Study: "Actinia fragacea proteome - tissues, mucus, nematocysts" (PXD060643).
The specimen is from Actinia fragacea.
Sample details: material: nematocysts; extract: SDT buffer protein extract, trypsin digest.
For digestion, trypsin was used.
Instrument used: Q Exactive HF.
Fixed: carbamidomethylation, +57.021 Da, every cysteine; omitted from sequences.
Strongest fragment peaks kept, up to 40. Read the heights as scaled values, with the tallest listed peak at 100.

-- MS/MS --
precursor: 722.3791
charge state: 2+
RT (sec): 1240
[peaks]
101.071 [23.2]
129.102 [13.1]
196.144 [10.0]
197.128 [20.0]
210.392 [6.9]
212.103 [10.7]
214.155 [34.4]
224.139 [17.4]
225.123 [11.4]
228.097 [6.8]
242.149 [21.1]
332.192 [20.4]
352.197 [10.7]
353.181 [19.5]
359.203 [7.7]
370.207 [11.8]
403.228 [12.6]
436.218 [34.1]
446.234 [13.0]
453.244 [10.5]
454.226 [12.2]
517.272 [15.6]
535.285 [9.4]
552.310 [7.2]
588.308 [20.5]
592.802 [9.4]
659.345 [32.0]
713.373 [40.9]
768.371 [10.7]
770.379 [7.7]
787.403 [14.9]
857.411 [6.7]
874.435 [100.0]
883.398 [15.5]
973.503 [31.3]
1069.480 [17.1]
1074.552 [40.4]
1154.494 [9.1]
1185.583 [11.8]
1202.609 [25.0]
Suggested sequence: QLQTVSQAANAGGAK, near certain
Calculated monoisotopic mass: 1442.7478 Da
Intensity explained: 77%
Cleavages seen: 10 of 14
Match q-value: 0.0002
Measured neutral mass: 1442.744 Da
Order not shown by the fragments: Q1-L2, G12-K15
Ions assigned:
y10	874.44
p-18^2	713.37
y12	1074.55
a2	214.16
y8	659.35
y11	973.50
y13	1202.61
a1	101.07
b2	242.15
y7	588.31
y4	332.19
b3-17	353.18
b2-18	224.14
y6	517.27
y9	787.40
y1-18	129.10
y5	403.23
b4-17	454.23
b3	370.21
y13-17	1185.58
b2-17	225.12
b3-18	352.20
b4-18	453.24
y13-18^2	592.80
y9-17	770.38
b5-18	552.31
y10-17	857.41